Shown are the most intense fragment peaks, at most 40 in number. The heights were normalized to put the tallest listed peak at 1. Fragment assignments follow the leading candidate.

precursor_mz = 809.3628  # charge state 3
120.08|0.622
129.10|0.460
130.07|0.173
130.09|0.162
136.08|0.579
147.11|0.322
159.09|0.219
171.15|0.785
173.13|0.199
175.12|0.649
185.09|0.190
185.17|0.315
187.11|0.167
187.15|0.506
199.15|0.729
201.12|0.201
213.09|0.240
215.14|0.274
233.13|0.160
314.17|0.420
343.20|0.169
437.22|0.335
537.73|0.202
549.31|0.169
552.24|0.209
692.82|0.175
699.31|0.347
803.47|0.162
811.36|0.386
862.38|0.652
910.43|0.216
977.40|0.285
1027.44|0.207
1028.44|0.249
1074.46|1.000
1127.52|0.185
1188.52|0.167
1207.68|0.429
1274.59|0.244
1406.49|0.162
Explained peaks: 120.08 is imm(F), 136.08 is imm(Y), 171.15 is a2, 175.12 is y1, 185.09 is internal PD-CO, 199.15 is b2, 213.09 is internal PD, 437.22 is y3, 537.73 is y8(2+), 552.24 is y4, 699.31 is y5, 862.38 is y6, 977.40 is y7, 1074.46 is y8
Ranked matches: {"VVLYDNM[+15.9949]GAGTTNPDYFDFDR": "90%"}
Formula: C107H152N26O37S | Calculated mass: 2425.0532 Da | Precursor error: +5.5 ppm | Bond coverage: 8 of 20

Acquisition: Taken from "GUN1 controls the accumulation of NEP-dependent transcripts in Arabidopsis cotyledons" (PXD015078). Sample origin: Arabidopsis thaliana. The peptides come from proteins digested with trypsin. Instrument | Q Exactive.